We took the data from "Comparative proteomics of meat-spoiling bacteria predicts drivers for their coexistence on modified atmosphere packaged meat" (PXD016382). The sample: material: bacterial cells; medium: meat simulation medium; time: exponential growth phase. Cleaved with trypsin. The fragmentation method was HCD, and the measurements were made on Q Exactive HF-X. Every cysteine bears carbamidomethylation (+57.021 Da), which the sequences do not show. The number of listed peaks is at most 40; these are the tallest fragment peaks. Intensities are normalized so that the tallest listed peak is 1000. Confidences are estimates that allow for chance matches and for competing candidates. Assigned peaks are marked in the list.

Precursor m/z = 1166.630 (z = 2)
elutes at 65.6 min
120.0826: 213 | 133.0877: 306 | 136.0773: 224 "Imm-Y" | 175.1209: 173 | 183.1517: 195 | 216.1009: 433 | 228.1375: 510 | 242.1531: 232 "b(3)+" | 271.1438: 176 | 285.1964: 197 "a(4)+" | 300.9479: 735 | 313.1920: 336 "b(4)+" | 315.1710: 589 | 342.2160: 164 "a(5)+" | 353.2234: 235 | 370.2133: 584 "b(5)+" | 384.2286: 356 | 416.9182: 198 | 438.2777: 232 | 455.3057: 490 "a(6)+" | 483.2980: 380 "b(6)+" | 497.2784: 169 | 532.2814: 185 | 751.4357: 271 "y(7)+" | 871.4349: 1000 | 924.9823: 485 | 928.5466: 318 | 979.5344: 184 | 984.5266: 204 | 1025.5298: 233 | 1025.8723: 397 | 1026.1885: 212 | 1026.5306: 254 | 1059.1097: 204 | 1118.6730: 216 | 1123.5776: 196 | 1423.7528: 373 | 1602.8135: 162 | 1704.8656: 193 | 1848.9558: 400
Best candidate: AVAAGIPGVQVDGM[Oxidation]DALAVYAVTK [tentative, 60%]; alternatively other [tentative, 40%]